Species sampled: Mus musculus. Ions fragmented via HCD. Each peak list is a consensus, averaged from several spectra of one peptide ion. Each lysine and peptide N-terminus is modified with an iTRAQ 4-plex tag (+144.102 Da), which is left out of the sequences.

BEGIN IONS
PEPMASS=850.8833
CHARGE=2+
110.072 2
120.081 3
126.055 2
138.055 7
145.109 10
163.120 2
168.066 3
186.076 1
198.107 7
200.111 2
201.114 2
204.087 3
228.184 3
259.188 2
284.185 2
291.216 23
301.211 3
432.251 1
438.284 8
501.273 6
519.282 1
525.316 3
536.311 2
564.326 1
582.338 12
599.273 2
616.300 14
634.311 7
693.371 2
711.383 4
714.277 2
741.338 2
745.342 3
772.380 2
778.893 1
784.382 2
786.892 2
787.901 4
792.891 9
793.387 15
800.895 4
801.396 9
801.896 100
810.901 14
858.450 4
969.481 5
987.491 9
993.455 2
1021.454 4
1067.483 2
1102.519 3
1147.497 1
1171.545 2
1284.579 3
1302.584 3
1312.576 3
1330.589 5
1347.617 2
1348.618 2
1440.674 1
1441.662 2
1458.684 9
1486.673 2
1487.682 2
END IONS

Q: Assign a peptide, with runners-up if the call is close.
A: RMS(+79.97)DEFEGSFK
Match probability: 99%

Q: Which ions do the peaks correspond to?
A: 120.081 -> F immonium, 145.109 -> cleaved tag, 291.216 -> y1, 301.211 -> b1, 432.251 -> b2, 438.284 -> y2, 501.273 -> b3-H3PO4, 525.316 -> y3, 564.326 -> y4-H2O, 582.338 -> y4, 616.300 -> b4-H3PO4, 693.371 -> y5-H2O, 711.383 -> y5, 714.277 -> b4, 745.342 -> b5-H3PO4, 801.896 -> prec-H3PO4(2+), 858.450 -> y6, 969.481 -> y7-H2O, 987.491 -> y7, 1021.454 -> b7-H3PO4, 1102.519 -> y8, 1171.545 -> y9-H3PO4, 1302.584 -> y10-H3PO4, 1312.576 -> b10-H3PO4

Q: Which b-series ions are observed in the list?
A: b1, b2 and b4.

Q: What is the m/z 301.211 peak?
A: Ion: b1. m/z: 301.211. Corresponds to the first residue (R), charge 1+.